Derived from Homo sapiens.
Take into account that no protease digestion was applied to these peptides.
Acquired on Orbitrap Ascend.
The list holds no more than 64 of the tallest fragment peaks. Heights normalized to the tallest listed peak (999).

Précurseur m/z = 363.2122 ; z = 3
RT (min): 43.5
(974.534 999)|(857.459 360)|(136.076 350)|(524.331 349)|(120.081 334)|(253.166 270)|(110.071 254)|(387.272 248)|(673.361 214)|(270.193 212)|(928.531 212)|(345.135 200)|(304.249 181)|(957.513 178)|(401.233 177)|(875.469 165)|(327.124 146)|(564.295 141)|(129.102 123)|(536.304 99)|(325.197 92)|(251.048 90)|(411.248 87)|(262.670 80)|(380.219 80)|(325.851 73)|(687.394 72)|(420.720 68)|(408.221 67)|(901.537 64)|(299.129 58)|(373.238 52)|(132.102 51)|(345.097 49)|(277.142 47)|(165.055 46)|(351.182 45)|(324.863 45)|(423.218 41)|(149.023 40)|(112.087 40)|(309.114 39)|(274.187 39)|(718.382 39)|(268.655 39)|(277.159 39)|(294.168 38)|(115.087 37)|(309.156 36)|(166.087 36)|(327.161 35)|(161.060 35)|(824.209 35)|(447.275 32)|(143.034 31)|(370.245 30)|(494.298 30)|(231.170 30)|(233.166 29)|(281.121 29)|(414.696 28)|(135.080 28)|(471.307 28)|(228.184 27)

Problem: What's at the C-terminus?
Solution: The residue is leucine or isoleucine (L/I).

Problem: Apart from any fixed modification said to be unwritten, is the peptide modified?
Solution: No reportable modification.

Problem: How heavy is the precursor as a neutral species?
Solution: From (m/z − 1.00728) × 3 we get 1086.615 Da.

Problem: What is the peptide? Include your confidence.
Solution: LRMYHRVL (confidence 99%)

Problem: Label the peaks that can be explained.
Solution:
ion	m/z
imm(H)	110.071
imm(R-17)	112.087
y1	132.102
imm(Y)	136.076
y2	231.170
b2-17	253.166
y4^2+	262.670
b2	270.193
internal HR	294.168
b5^2+	351.182
y3-17	370.245
a3	373.238
y3	387.272
b3	401.233
b6-17^2+	420.720
y4	524.331
a4	536.304
b4	564.295
y5	687.394
b6	857.459
y7-17	957.513
y7	974.534